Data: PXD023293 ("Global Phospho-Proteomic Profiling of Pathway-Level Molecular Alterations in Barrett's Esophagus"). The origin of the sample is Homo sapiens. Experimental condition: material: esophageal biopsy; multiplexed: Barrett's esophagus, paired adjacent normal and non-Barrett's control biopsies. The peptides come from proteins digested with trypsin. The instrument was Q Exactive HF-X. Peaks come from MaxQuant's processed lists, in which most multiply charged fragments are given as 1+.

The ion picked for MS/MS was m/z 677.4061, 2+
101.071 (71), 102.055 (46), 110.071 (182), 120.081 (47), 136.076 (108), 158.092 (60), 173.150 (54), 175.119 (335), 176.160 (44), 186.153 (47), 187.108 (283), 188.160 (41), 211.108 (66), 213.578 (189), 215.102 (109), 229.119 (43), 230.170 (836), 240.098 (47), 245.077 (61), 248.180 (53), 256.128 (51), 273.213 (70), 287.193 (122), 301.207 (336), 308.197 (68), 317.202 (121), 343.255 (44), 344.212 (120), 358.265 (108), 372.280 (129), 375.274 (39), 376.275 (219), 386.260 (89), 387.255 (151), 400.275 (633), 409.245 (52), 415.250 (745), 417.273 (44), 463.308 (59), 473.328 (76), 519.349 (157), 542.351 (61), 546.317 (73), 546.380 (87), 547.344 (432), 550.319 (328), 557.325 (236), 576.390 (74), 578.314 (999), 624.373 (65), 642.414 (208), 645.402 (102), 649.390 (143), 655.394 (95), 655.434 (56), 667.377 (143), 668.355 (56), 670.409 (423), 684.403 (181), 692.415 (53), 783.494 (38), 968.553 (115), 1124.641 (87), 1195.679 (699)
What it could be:
#1 [TMT6plex]-GVGGGIPPITTR, probability 90%
PTMs: a TMT 6/10/11-plex tag on the N-terminus
Elemental formula: C57[13C]4H105N16[15N]O17
Theoretical neutral mass: 1352.7979 Da
Precursor mass error: -0.2 ppm
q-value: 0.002
Measured neutral mass: 1352.798 Da
Stretches of unproven order: P7-T11
Interpreted peaks:
  175.119 y1
  684.403 y6
  968.553 y10
  287.193 b1
  386.260 b2
  557.325 b5
  670.409 b6
  158.092 y1-17
  667.377 y6-17
  358.265 a2
  642.414 a6
  230.170 tag ion